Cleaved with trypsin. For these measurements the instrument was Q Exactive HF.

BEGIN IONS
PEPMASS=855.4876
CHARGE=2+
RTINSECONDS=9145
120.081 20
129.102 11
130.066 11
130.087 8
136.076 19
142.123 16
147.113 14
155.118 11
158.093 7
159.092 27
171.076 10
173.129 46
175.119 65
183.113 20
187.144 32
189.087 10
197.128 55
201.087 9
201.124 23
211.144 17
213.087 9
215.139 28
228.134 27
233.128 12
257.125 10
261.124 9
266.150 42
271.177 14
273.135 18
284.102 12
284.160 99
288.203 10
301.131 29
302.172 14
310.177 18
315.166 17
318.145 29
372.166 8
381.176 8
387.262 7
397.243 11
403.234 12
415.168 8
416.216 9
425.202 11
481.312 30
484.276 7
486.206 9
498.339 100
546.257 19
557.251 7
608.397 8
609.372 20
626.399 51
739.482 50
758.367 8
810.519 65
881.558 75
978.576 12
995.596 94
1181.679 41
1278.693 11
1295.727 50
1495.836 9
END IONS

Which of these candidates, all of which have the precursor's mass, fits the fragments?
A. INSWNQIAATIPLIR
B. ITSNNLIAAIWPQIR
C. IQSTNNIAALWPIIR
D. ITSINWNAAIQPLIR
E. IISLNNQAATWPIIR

D = ITSINWNAAIQPLIR.

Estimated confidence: confident
Peak identities:
mz,ion
158.093,y(1)-NH3
159.092,imm. W
171.076,internal TS-H2O
173.129,internal SI-CO
175.119,y(1)
183.113,internal SI-H2O
187.144,a(2)
189.087,internal TS
197.128,b(2)-H2O
201.124,internal SI
211.144,internal PL
215.139,b(2)
228.134,internal IN
257.125,internal NAA
271.177,y(2)-NH3
273.135,internal NW-CO
284.160,b(3)-H2O
288.203,y(2)
301.131,internal NW
302.172,b(3)
315.166,internal SIN
372.166,internal WNA
397.243,b(4)-H2O
416.216,internal TSIN
481.312,y(4)-NH3
486.206,internal NWNA
498.339,y(4)
609.372,y(5)-NH3
626.399,y(5)
739.482,y(6)
810.519,y(7)
881.558,y(8)
978.576,y(9)-NH3
995.596,y(9)
1181.679,y(10)
1278.693,y(11)-NH3
1295.727,y(11)
1495.836,y(13)